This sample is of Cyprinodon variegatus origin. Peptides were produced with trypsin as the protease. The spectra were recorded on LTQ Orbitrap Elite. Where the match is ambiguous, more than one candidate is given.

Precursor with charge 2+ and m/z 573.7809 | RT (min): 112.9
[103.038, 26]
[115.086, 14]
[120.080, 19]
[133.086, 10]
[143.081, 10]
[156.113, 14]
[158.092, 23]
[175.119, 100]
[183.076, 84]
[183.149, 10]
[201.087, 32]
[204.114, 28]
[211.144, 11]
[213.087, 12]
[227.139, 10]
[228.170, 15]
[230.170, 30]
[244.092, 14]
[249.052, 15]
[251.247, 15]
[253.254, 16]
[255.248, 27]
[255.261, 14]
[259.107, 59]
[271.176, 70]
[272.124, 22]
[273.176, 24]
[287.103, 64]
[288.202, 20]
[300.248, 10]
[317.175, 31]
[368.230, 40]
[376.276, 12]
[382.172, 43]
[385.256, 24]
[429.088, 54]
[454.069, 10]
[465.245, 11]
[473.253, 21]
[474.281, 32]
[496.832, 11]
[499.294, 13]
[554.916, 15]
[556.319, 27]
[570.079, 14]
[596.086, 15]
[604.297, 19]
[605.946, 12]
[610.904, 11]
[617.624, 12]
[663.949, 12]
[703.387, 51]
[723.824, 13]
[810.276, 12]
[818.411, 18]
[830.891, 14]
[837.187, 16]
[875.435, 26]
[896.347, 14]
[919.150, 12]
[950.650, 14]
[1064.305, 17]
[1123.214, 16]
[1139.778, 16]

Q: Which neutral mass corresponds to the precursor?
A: Result 1145.547 Da; calc: (m/z − 1.00728) × 2.

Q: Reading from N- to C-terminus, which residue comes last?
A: That is arginine (R).

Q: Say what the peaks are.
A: 175.119 y1 +R | 288.202 y2 +L | 385.256 y3 +P | 499.294 y4 +N | 556.319 y5 +G | 703.387 y6 +F | 818.411 y7 +D | 875.435 y8 +G | 201.087 b2 +[+42.0106]-SA | 272.124 b3 +A | 158.092 y1-NH3 | 271.176 y2-NH3 | 368.230 y3-NH3 | 183.076 b2-H2O | 244.092 internal AGD | 120.080 immonium F

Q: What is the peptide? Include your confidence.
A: [+42.0106]-SAAGDFGNPLR - almost certain, 99%

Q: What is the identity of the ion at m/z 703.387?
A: m/z 703.387: y6, the last 6 residues (FGNPLR), charge 1+.